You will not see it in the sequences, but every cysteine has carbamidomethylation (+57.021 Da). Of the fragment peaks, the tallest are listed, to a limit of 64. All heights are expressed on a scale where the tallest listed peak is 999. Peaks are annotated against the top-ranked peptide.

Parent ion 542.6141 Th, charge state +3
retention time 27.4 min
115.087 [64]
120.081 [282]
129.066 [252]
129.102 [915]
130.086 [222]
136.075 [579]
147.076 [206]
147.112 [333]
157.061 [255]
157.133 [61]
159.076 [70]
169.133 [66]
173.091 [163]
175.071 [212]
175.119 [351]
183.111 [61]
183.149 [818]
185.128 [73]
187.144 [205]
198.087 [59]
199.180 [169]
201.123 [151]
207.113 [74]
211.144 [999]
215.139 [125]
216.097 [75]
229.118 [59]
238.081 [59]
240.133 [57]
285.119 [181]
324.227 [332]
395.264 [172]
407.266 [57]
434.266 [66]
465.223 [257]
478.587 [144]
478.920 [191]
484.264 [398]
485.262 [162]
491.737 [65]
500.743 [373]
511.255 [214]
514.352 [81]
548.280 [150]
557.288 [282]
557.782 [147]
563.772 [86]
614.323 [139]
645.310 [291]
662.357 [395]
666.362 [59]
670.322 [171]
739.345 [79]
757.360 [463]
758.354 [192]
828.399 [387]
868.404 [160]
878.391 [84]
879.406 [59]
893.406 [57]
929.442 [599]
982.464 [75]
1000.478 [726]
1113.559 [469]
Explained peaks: 147.076 a2, 157.061 b2-H2O, 157.133 IA-CO internal, 159.076 AS internal, 173.091 AT internal, 175.071 b2, 175.119 y1, 183.149 PI-CO internal, 185.128 IA internal, 198.087 SQ-H2O internal, 211.144 PI internal, 216.097 SQ internal, 285.119 b3-H2O, 324.227 PII internal, 395.264 PIIA internal, 465.223 y9^2, 484.264 y4, 491.737 y10-H2O^2, 500.743 y10^2, 548.280 y11-H2O^2, 557.288 y11^2, 662.357 y13^2, 670.322 y6, 739.345 y7-H2O, 757.360 y7, 828.399 y8, 929.442 y9, 982.464 y10-H2O, 1000.478 y10, 1113.559 y11
Suggested sequence: SSQPIIATASADHTAR - high
Modifications: none
Formula: C67H112N22O25
Precursor mass error: +2.2 ppm
Intensity explained: 60%
Cleavages seen: 10 of 15
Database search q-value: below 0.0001
Species: Nasonia vitripennis
Order not fixed by the main ion series: P4-I5, A11-D12, H13-A15

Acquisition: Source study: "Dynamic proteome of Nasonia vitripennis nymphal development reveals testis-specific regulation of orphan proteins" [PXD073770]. Material from Nasonia vitripennis was analysed. Proteolysis: trypsin. Spectra from Q Exactive HF.